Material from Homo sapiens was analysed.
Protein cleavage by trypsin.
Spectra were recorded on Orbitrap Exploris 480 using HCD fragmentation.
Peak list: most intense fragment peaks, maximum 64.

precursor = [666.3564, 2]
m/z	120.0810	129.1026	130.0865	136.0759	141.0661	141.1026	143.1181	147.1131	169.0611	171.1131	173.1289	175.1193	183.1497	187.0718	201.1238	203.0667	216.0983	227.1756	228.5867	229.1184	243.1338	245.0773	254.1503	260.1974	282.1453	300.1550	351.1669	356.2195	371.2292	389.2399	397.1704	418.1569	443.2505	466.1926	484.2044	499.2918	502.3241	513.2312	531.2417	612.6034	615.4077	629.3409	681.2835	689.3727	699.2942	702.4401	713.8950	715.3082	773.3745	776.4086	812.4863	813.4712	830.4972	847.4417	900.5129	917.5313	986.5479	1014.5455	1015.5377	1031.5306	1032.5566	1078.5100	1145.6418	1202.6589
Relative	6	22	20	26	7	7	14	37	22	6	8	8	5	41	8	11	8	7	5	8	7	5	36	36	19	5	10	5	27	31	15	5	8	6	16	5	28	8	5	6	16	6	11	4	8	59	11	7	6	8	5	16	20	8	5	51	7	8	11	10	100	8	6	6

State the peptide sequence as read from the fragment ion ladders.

The uncharged mass of the precursor at m/z 666.3564 (2+) is 1330.698 Da.

y ladder from the C-terminus, baseline water + proton = 19.018:
y1 147.1131: +128.0953 = K
y2 260.1974: +113.0843 = L/I
y3 389.2399: +129.0425 = E
y4 502.3241: +113.0842 = L/I
y5 615.4077: +113.0836 = L/I
y6 702.4401: +87.0324 = S
y7 830.4972: +128.0571 = Q
y8 917.5313: +87.0341 = S
y9 1032.5566: +115.0253 = D
y10 1145.6418: +113.0852 = L/I
y11 1202.6589: +57.0171 = G
Whole peptide (MH+) minus the last y ion: 129.05 = E

b ladder (N-terminus first), start = proton (1.007):
b ion 187.0718: +186.0645 = possibly W, or A + D, or E + G (order not shown)
b ion 300.1550: +113.0832 = L/I

The peptide comes out as EGIDSQSLIELK, calculated mass 1330.698 Da. The mass differences alone cannot distinguish L from I.

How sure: 99%
Peak identities: 147.11: y1; 260.20: y2; 389.24: y3; 502.32: y4; 615.41: y5; 702.44: y6; 830.50: y7; 917.53: y8; 1032.56: y9; 1145.64: y10; 1202.66: y11; 187.07: b2; 300.16: b3; 129.10: y1-H2O; 130.09: y1-NH3; 371.23: y3-H2O; 812.49: y7-H2O; 813.47: y7-NH3; 900.51: y8-NH3; 1014.55: y9-H2O; 1015.54: y9-NH3; 169.06: b2-H2O; 282.15: b3-H2O; 397.17: b4-H2O; 484.20: b5-H2O; 699.29: b7-H2O; 143.12: internal GI-CO; 171.11: internal GI; 173.13: internal SL-CO; 201.12: internal SL; 203.07: internal DS; 216.10: internal SQ; 227.18: internal LI; 229.12: internal ID; 243.13: internal IE; 356.22: internal LIE; 418.16: internal DSQS; 443.25: internal SLIE